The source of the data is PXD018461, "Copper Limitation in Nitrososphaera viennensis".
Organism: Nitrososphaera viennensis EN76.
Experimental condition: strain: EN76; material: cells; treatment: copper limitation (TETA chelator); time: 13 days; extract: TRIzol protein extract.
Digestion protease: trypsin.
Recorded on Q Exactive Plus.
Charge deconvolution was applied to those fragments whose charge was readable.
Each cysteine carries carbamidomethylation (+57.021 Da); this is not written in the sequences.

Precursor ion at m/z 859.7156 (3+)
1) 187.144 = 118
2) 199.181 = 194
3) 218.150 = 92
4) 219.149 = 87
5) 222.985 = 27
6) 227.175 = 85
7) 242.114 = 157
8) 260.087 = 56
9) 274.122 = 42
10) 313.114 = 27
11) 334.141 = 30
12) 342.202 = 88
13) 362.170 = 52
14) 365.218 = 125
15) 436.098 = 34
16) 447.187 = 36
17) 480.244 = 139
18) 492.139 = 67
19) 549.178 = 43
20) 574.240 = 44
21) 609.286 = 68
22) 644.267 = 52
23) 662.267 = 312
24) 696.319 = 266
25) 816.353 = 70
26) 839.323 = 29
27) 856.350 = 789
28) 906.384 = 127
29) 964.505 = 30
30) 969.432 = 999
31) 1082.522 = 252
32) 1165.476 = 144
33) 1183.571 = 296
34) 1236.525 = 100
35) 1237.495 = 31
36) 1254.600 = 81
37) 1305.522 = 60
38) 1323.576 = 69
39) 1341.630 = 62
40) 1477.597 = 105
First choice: LLDCCPFSDGASATILCSEDFAK (99%)
Mods: only the fixed ones | Chemical formula: C109H169N27O39S3 | Calculated mass: 2576.1233 Da | Precursor error: +0.6 ppm | Bond coverage: 16 of 22 | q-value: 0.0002 | Protein: Acetoacetyl-CoA thiolase (NVIE_020330, A0A060HM92) | Measured neutral mass: 2576.125 Da
Identified fragments:
199.181: a2+
218.150: y2+
227.175: b2+
260.087: internal SDG
274.122: internal LC
334.141: internal DFA
342.202: b3+
365.218: y3+
436.098: internal DCC
447.187: internal PFSD
480.244: y4+
492.139: internal CSED
549.178: internal LDCC
609.286: y5+
662.267: b5+
696.319: y6+
839.323: y7-NH3+
856.350: y7+
906.384: b7+
969.432: y8+
1082.522: y9+
1165.476: b10+
1183.571: y10+
1254.600: y11+
1305.522: b12-H2O+
1341.630: y12+
1477.597: b14-H2O+